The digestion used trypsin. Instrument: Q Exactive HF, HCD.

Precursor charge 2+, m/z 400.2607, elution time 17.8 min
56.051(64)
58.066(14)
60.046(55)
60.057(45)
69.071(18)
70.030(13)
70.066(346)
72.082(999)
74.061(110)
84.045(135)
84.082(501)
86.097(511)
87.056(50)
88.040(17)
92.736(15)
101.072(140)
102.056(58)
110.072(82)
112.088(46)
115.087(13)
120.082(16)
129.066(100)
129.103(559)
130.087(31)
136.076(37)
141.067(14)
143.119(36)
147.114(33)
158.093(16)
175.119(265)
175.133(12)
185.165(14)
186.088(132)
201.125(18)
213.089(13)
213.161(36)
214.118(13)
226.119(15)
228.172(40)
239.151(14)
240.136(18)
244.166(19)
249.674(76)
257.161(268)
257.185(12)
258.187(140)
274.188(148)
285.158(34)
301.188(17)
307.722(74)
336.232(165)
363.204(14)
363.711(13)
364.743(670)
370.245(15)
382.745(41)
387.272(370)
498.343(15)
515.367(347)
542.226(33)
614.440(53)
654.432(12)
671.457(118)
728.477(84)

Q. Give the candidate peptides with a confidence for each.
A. AGGVKLVR
Match confidence: very high, 99%
Could also be: none in contention

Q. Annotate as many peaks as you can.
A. 72.082 is Imm-V, 84.082 is Imm-K-NH3, 86.097 is Imm-L/I, 101.072 is a2, 112.088 is Imm-R-NH3, 129.066 is b2, 158.093 is a3, 175.119 is y1, 185.165 is int LV-CO, 186.088 is b3, 213.161 is int LV, 214.118 is int GGV, 228.172 is int VK, 249.674 is y4-NH3(2+), 257.161 is y2-NH3, 258.187 is y4(2+), 274.188 is y2, 285.158 is b4, 307.722 is y5(2+), 336.232 is y6(2+), 364.743 is y7(2+), 370.245 is y3-NH3, 387.272 is y3, 498.343 is y4-NH3, 515.367 is y4, 614.440 is y5, 654.432 is y6-NH3, 671.457 is y6, 728.477 is y7

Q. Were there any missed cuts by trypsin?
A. 1, on the C-terminal side of K5.

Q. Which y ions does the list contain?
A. y1, y2, y3, y4, y5, y6 and y7.

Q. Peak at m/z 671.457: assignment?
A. m/z 671.457 is due to y6, that is, the last 6 residues (GVKLVR), charge 1+.